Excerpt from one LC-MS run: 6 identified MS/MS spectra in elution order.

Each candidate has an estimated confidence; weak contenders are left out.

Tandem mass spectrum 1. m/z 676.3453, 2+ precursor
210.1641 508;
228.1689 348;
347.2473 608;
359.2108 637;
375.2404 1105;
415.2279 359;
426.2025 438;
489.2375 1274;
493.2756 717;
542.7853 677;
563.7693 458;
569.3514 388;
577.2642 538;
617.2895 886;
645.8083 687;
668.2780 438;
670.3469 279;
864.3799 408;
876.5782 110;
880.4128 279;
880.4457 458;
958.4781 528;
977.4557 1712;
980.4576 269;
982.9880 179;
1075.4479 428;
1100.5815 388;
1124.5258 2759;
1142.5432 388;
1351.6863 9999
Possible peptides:
1. KVFPPTEENYK	fairly confident
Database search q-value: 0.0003
Peak identities: 210.1641 [b(2)-H2O+], 228.1689 [b(2)+], 347.2473 [a(3)+], 375.2404 [b(3)+], 489.2375 [y(8)++], 569.3514 [b(5)+], 880.4128 [y(7)+], 977.4557 [y(8)+], 1124.5258 [y(9)+], 1351.6863 [parent+]

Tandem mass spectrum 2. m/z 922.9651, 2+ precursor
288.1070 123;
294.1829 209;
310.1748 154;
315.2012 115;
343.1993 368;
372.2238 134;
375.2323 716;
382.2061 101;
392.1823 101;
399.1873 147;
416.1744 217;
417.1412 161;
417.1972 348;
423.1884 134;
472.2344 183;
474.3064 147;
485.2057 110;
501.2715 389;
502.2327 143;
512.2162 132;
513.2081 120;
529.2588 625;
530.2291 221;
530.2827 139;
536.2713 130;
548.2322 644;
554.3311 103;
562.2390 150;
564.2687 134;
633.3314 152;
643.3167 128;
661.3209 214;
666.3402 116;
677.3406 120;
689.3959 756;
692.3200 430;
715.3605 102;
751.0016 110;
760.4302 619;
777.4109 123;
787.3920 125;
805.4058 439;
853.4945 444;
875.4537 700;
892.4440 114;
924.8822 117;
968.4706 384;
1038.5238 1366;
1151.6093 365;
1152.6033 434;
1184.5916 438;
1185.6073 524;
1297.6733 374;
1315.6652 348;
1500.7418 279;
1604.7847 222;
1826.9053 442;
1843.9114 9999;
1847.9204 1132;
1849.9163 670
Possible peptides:
1. TDLSMISDENGKFIFK	fairly confident
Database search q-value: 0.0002 | Source protein: Outer membrane receptor proteins, mostly Fe transport (SAMN05444388_10725, A0A1M5QGR1) | Position in protein: 51-66
Peak identities: 294.1829 [y(2)+], 399.1873 [b(4)-H2O+], 417.1972 [b(4)+], 530.2291 [b(5)-H2O+], 548.2322 [b(5)+], 554.3311 [y(4)+], 643.3167 [b(6)-H2O+], 661.3209 [b(6)+], 853.4945 [y(7)+], 1184.5916 [y(10)+], 1297.6733 [y(11)+]
Probable second peptide in the scan: AGITGEYIYDATNVSLR, 2+, precursor 921.97. Ions: 343.1993 [b(4)+], 375.2323 [y(3)+], 529.2588 [b(6)+], 689.3959 [y(6)+], 692.3200 [b(7)+], 760.4302 [y(7)+], 805.4058 [b(8)+], 875.4537 [y(8)+], 968.4706 [b(9)+], 1038.5238 [y(9)+], 1151.6093 [y(10)+]

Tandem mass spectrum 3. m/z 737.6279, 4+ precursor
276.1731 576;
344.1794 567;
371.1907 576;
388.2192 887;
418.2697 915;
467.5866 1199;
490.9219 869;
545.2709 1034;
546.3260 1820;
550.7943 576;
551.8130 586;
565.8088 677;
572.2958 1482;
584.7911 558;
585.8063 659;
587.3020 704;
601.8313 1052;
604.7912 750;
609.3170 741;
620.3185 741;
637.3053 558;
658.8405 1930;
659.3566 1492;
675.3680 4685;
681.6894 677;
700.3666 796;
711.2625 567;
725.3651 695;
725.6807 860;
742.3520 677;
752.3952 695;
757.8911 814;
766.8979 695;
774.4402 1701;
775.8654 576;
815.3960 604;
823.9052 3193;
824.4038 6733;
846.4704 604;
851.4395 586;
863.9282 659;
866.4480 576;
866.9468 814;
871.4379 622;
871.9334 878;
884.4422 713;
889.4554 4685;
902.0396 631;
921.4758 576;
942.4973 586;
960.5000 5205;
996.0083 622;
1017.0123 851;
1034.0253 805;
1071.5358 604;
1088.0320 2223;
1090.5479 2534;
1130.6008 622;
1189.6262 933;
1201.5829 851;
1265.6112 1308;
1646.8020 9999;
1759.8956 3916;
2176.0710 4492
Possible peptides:
1. LVKDKFDNGLADTNDLVEADVEQLSAK	fairly confident
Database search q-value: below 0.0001 | Source protein: Outer membrane protein TolC (SAMN05444388_102476, A0A1M5JCZ8) | Position in protein: 380-406
Peak identities: 371.1907 [internal EQL], 418.2697 [y(4)+], 545.2709 [y(10)++], 546.3260 [y(5)+], 565.8088 [b(10)++], 585.8063 [y(11)-H2O++], 587.3020 [b(16)+++], 620.3185 [b(17)+++], 658.8405 [b(12)++], 675.3680 [y(6)+], 700.3666 [b(13)-H2O++], 725.3651 [b(20)+++], 757.8911 [b(14)-NH3++], 774.4402 [y(7)+], 815.3960 [b(15)-NH3++], 823.9052 [b(15)++], 846.4704 [b(7)+], 871.4379 [y(8)-H2O+], 871.9334 [b(16)-NH3++], 889.4554 [y(8)+], 921.4758 [b(17)-NH3++], 942.4973 [b(8)-H2O+], 960.5000 [b(8)+], 1071.5358 [y(10)-H2O+], 1130.6008 [b(10)+], 1201.5829 [b(22)++], 1265.6112 [b(23)++], 1646.8020 [b(15)+], 1759.8956 [b(16)+]

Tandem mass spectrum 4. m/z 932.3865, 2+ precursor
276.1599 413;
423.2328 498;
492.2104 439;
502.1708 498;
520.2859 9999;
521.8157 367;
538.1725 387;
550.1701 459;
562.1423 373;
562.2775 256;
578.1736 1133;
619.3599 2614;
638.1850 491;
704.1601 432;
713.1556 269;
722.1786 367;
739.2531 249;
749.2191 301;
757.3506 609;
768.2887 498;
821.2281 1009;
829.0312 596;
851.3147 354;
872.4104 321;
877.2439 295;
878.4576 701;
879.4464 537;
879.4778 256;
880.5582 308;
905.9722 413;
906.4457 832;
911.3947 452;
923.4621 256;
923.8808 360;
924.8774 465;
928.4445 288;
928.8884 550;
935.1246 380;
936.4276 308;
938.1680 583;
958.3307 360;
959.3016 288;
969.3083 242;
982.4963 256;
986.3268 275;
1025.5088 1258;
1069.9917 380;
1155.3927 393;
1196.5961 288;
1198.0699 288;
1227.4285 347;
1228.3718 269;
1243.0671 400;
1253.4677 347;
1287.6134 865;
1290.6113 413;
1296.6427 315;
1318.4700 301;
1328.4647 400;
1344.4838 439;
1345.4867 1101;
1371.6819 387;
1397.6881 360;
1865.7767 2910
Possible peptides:
1. GC(+57.02)DNMC(+57.02)TFC(+57.02)VVPFTR	fairly confident
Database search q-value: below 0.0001 | Source protein: tRNA-2-methylthio-N(6)-dimethylallyladenosine synthase (miaB, A5FIU2) | Position in protein: 177-191
Peak identities: 423.2328 [y(3)+], 520.2859 [y(4)+], 578.1736 [b(5)+], 619.3599 [y(5)+], 757.3506 [y(12)-H2O++], 821.2281 [b(7)-H2O+], 878.4576 [y(7)+], 923.8808 [parent-NH3++], 969.3083 [b(8)-NH3+], 986.3268 [b(8)+], 1025.5088 [y(8)+], 1227.4285 [b(10)-H2O+], 1228.3718 [b(10)-NH3+], 1344.4838 [b(11)+]

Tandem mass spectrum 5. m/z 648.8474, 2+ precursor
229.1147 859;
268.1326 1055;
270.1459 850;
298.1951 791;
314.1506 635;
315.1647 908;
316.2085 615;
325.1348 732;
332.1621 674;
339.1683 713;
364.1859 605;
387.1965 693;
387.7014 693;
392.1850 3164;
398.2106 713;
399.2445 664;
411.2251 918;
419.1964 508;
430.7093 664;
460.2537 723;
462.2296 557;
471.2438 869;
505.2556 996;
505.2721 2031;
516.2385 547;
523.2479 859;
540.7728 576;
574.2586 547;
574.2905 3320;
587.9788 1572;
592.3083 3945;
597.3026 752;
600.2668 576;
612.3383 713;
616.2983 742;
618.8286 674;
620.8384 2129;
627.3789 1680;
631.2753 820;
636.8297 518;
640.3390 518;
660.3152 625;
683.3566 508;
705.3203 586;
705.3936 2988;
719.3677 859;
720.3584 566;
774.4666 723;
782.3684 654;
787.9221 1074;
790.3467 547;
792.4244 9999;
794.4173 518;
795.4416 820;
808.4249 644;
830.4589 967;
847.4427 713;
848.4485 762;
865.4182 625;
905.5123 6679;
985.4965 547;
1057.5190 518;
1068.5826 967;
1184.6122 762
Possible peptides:
1. LDYLSLSMINK	confident
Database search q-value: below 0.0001 | Source protein: Outer membrane insertion C-terminal signal (SAMN05444388_101865, A0A1M5HI02) | Position in protein: 100-110
Peak identities: 229.1147 [b(2)+], 364.1859 [a(3)+], 392.1850 [b(3)+], 505.2721 [b(4)+], 574.2905 [b(5)-H2O+], 592.3083 [b(5)+], 640.3390 [parent-NH3++], 705.3936 [b(6)+], 792.4244 [b(7)+], 905.5123 [y(8)+], 1068.5826 [y(9)+]

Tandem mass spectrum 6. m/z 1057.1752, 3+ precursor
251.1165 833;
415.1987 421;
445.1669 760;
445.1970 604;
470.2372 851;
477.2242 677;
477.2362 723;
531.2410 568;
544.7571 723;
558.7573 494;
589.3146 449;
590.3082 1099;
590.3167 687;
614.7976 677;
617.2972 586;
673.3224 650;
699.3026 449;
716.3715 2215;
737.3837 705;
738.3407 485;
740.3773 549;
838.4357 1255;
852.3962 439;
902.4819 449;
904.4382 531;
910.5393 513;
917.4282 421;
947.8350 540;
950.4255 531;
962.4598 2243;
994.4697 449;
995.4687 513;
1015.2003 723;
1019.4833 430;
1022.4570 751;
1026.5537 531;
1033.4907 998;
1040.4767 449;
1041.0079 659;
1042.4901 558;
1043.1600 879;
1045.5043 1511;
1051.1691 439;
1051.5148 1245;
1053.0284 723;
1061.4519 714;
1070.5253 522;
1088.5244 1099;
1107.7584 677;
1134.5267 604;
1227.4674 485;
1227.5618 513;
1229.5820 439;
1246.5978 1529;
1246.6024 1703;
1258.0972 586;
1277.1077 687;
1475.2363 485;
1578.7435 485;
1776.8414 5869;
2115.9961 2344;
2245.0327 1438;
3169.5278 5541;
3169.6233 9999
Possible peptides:
1. QNLNFVSNSELFPTSFQQYSTFLSENK	fairly confident
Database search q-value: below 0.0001 | Source protein: Peptidase family M48 (SAMN05444388_115108, A0A1M5V2M0) | Position in protein: 26-52
Peak identities: 470.2372 [b(4)+], 477.2362 [y(4)+], 544.7571 [y(9)++], 590.3167 [y(5)+], 617.2972 [b(5)+], 716.3715 [b(6)+], 737.3837 [y(6)+], 838.4357 [y(7)+], 962.4598 [y(16)++], 1051.1691 [parent-H2O+++], 1051.5148 [parent-NH3+++], 1070.5253 [y(9)-H2O+], 1088.5244 [y(9)+], 1227.5618 [y(21)++], 1229.5820 [b(11)-NH3+], 1246.6024 [b(11)+], 1277.1077 [y(22)++], 1578.7435 [y(13)+], 1776.8414 [y(15)+], 2245.0327 [b(19)+]

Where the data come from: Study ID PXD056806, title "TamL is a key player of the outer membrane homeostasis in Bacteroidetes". Sample: Flavobacterium johnsoniae. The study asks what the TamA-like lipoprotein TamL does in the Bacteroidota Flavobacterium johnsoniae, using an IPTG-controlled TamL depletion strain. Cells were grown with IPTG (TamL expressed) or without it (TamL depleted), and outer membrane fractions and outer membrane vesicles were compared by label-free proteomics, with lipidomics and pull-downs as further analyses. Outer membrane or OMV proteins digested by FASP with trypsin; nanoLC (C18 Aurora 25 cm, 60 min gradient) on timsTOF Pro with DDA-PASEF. Sample details: medium: CYE medium. Enzymatic digestion was performed using trypsin. MS used: timsTOF Pro.